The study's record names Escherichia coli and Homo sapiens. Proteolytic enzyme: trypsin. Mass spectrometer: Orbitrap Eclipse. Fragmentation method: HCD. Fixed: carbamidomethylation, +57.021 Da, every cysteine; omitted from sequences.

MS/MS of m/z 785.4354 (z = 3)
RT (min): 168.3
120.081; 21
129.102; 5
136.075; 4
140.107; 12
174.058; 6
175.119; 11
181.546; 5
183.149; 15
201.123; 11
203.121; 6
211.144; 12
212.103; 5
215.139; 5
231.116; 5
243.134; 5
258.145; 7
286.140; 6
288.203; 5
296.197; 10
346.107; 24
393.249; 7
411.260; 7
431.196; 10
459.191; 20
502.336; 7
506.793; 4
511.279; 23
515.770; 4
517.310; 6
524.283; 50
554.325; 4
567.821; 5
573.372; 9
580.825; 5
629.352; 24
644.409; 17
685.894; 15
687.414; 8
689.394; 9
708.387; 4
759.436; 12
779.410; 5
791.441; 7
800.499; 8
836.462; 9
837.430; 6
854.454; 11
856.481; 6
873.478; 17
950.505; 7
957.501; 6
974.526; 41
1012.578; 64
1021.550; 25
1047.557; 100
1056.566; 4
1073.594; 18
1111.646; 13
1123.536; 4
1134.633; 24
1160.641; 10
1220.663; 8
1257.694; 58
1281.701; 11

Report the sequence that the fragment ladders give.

The precursor m/z of 785.4354 at charge 3+ translates to a neutral mass of 2353.284 Da.

In the y series, reading runs from the C-terminus and begins at water plus a proton (19.018):
y1 175.119: +156.101 = R
y2 288.203: +113.084 = L/I
y4 502.336: +214.133 = a gap that may be L/I + T (this step gives no order)
y5 573.372: +71.036 = A
y6 644.409: +71.037 = A
y7 759.436: +115.027 = D
y8 873.478: +114.042 = N
y9 974.526: +101.048 = T
y10 1073.594: +99.068 = V
y11 1220.663: +147.069 = F
Spacing between the final y ion and MH+: 1133.63 = an unassigned stretch

b ions in order from the N-terminus, measured from a proton (1.007):
b2 231.116: +230.109 = a gap that may be E + T, or M + V (this step gives no order)
b? 708.387: +477.271 = an unassigned stretch
b? 837.430: +129.043 = E
b? 1021.550: +184.120 = a gap that may be A + L/I (this step gives no order)
b? 1134.633: +113.083 = L/I
b? 1281.701: +147.068 = F

From these steps alone: {230.109}{477.271}E{184.120}LFVTNDAA{214.133}LR. L stands for leucine or isoleucine, which have the same mass.

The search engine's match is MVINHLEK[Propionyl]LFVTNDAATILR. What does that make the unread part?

230.109 = MV (calculated 230.109)
477.271 = INHL (calculated 477.270)
184.120 = K[Propionyl] (calculated 184.121)
214.133 = TI (calculated 214.132)
Calculated mass 2353.283 Da; observed 2353.284 Da.

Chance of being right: 90%
Marked peaks: 120.081 -> imm F, 175.119 -> y1, 203.121 -> a2, 231.116 -> b2, 288.203 -> y2, 502.336 -> y4, 511.279 -> b8++, 567.821 -> b9++, 573.372 -> y5, 644.409 -> y6, 708.387 -> b6, 759.436 -> y7, 837.430 -> b7, 873.478 -> y8, 957.501 -> y9-NH3, 974.526 -> y9, 1021.550 -> b8, 1056.566 -> y10-NH3, 1073.594 -> y10, 1134.633 -> b9, 1220.663 -> y11, 1281.701 -> b10